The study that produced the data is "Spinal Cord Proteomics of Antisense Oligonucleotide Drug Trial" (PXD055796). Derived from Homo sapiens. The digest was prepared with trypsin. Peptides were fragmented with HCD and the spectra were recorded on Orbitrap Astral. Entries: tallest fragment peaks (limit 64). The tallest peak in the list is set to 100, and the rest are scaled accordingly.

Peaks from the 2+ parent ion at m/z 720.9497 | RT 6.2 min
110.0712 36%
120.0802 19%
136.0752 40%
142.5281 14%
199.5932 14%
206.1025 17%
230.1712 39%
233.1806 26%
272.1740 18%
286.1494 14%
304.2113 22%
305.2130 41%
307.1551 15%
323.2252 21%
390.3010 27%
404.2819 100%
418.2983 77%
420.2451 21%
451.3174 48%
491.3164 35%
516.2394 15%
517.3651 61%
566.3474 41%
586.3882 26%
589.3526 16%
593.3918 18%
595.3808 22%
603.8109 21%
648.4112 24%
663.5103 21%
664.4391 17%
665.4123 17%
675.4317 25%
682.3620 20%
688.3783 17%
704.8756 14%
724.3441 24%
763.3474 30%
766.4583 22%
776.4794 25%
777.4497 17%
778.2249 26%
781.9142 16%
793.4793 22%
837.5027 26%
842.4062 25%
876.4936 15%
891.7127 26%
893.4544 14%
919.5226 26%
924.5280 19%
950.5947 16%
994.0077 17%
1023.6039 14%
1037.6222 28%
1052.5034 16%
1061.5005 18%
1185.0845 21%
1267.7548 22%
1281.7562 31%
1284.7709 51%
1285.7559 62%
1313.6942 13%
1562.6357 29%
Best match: [+304.2071]-VSLATVDK[+304.2071]
Reliability: firm, 99%
Not ruled out: nothing close
Modified residues: a TMTpro tag on the N-terminus and a TMTpro tag on K8
Chemical formula: C52[13C]14H115N11[15N]4O19
Mass error: +0.3 ppm
Share of listed intensity explained: 27%
Bonds covered: 7 of 7
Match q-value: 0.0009
Residues whose order the peaks leave open: none
Assigned peaks: 305.2130 [intact tag], 404.2819 [b1], 451.3174 [y1], 491.3164 [b2], 566.3474 [y2], 586.3882 [b3-H2O], 665.4123 [y3], 675.4317 [b4], 766.4583 [y4], 776.4794 [b5], 837.5027 [y5], 950.5947 [y6], 1037.6222 [y7]